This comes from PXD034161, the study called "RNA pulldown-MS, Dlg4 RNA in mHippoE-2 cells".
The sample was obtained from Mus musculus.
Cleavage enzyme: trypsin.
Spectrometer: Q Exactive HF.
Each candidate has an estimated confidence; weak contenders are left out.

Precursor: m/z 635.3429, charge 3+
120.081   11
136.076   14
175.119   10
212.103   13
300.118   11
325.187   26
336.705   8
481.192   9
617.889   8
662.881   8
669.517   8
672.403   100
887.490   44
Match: DTTYVPNLLSQPSSLIR
Certainty: strong
Molecular formula: C84H138N22O28; Precursor error: +0.9 ppm; Explained intensity: 90%; Backbone bonds with an ion: 5 of 16; Source protein: Apoptosis-enhancing nuclease (Aen, Q9CZI9); Residues: 212-228; Taxon: Mus musculus
Fragment ions: 175.12 y1; 672.40 y6; 336.71 y6(2+); 887.49 y8; 662.88 y12(2+); 481.19 b4; 300.12 b3-18; 212.10 PN internal; 325.19 PNL internal; 136.08 Imm-Y